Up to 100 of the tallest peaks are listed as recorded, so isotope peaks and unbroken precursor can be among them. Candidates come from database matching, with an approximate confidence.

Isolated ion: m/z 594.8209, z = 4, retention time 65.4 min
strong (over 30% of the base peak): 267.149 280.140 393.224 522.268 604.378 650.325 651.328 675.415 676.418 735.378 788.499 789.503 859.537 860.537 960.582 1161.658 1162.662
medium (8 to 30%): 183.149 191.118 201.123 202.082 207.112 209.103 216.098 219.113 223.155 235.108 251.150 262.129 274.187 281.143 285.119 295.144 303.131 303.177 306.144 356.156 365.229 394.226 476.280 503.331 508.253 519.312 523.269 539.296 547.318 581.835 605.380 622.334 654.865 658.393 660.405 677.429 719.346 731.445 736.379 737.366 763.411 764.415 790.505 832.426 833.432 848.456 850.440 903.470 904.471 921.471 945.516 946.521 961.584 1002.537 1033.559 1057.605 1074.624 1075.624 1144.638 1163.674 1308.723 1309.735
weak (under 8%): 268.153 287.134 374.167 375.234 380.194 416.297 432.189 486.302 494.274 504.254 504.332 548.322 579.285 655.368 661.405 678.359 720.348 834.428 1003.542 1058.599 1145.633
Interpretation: AAHIEQLSAFFSNTALATSLRK
Probability: 99%
Formula: C106H170N30O32
Error: -2.2 ppm
From protein: Uncharacterized protein (LMXM_11_0890, E9ANN3)
Residues: 863-884
Precursor neutral mass: 2375.254 Da
Peak annotations:
191.118  internal-AF-CO
201.123  internal-LS
202.082  internal-SN
207.112  internal-FS-CO
209.103  internal-AH
216.098  internal-NT
219.113  internal-AF
223.155  internal-HI-CO
235.108  internal-FS
251.150  internal-HI
262.129  b_3-H2O
267.149  internal-FF-CO
268.153  internal-FF-CO isotope
280.140  b_3
281.143  b_3 isotope
285.119  internal-SNT-H2O
287.134  internal-NTA
295.144  internal-FF
303.131  internal-SNT
306.144  internal-SAF
365.229  a_4
374.167  internal-SNTA
380.194  internal-HIE
393.224  b_4
394.226  b_4 isotope
416.297  y_3
486.302  y_4-NH3
494.274  a_5
503.331  y_4
504.254  b_5-H2O
504.332  y_4 isotope
508.253  internal-HIEQ
522.268  b_5
523.269  b_5 isotope
604.378  y_5
605.380  y_5 isotope
622.334  a_6
650.325  b_6
651.328  b_6 isotope
654.865  y_12++
655.368  y_12++ isotope
658.393  y_6-NH3
675.415  y_6
676.418  y_6 isotope
763.411  b_7
764.415  b_7 isotope
788.499  y_7
789.503  y_7 isotope
790.505  y_7 2nd isotope
832.426  b_8-H2O
833.432  b_8-H2O isotope
850.440  b_8
859.537  y_8
860.537  y_8 isotope
903.470  b_9-H2O
904.471  b_9-H2O isotope
921.471  b_9
960.582  y_9
961.584  y_9 isotope
1057.605  y_10-NH3
1058.599  y_10-NH3 isotope
1074.624  y_10
1075.624  y_10 isotope
1144.638  y_11-NH3
1145.633  y_11-NH3 isotope
1161.658  y_11
1162.662  y_11 isotope
1163.674  y_11 2nd isotope
1308.723  y_12
1309.735  y_12 isotope

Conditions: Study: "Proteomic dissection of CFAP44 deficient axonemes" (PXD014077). The sample is from Leishmania mexicana MHOM/GT/2001/U1103. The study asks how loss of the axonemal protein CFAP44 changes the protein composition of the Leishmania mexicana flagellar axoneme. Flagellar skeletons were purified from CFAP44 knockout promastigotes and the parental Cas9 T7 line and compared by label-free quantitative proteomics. Promastigotes extracted with 1% octylglucoside, then 1M NaCl; flagellar skeletons purified by sucrose gradient centrifugation; FASP tryptic digestion; LC-MS/MS on Q Exactive; label-free quantitation (SINQ). The sample: strain: MHOM/GT/2001/U1103 Cas9 T7; material: flagellar skeletons (axonemes) of promastigotes; genotype: parental (Cas9 T7); extract: detergent- and salt-insoluble flagellar skeleton fraction. Digest: trypsin. Mass spectrometer: Q Exactive. Fragmentation method: HCD.